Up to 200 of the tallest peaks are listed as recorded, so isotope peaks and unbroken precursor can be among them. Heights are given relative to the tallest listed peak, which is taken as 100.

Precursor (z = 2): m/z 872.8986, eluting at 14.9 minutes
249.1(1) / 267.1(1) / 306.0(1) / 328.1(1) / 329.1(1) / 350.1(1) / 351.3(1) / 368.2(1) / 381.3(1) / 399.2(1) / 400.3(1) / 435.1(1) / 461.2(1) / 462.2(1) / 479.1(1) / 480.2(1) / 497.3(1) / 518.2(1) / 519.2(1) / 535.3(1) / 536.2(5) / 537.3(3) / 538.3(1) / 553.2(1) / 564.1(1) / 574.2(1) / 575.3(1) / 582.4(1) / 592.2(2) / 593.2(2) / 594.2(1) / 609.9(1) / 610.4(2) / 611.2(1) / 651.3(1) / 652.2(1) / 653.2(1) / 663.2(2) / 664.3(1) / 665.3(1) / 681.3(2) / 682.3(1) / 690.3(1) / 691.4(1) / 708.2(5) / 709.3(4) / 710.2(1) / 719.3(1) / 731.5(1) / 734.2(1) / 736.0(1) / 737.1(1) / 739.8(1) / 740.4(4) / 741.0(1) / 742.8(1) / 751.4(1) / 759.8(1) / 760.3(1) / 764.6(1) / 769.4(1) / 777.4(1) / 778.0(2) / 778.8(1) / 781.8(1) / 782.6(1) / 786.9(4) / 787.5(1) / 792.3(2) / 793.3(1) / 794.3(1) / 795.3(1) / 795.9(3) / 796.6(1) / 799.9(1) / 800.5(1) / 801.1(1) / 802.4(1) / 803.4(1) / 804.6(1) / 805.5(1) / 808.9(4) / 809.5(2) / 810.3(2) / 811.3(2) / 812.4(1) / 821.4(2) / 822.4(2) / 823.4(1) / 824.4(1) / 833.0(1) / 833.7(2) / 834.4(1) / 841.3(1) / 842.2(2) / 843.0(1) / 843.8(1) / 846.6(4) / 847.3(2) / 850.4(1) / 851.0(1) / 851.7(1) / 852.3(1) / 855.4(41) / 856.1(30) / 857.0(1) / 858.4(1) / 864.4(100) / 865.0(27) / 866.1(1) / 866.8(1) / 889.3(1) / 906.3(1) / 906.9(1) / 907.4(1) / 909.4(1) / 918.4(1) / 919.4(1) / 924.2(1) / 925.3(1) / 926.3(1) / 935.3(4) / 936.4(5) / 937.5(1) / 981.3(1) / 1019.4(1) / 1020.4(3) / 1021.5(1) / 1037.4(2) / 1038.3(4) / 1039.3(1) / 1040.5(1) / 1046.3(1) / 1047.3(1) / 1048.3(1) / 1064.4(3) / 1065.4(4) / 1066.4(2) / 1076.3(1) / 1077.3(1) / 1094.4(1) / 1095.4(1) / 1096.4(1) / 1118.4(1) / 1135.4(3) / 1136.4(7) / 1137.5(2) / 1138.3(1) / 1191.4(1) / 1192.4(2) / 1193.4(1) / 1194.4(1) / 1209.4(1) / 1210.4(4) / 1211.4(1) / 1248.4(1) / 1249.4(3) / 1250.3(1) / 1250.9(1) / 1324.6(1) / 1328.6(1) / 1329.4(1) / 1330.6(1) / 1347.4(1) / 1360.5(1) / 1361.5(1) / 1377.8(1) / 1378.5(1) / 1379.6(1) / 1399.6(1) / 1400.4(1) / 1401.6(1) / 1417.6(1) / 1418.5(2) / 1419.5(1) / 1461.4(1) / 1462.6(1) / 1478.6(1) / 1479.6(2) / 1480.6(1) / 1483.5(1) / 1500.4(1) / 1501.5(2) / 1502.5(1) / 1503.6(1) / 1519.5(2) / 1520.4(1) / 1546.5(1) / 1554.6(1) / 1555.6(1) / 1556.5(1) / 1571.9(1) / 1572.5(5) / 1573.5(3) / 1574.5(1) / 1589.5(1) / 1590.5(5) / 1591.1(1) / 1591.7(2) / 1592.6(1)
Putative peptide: EHTELAENLGDHATAH - almost certain, 99%
Formula: C72H109N23O28; Monoisotopic mass: 1743.7812 Da; Precursor error: +0.8 ppm; Cleavages seen: 5 of 15; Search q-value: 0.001; From protein: DNA protection during starvation protein (dps, Q9HMP7); Protein's organism: Halobacterium salinarum; Neutral mass: 1743.783 Da; Residues whose order the peaks leave open: E1-L5, N8-L9, G10-D11, H12-H16
Ions assigned: 536.2 -> y5, 708.2 -> y7, 935.3 -> y9, 1064.4 -> y10, 1135.4 -> y11, 810.3 -> b7, 592.2 -> b5-H2O, 1020.4 -> b9-NH3, 1192.4 -> b11-NH3, 1572.5 -> b15-NH3, 1021.5 -> b9-NH3 M+1, 1193.4 -> b11-NH3 M+1, 1573.5 -> b15-NH3 M+1

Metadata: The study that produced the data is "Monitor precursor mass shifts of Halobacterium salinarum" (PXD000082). Species listed for the study: Halobacterium salinarum and Homo sapiens. Enzymatic digestion was performed using trypsin. Instrument = LTQ Orbitrap; fragmentation = CID. Fragment m/z values are accurate only to about 0.5.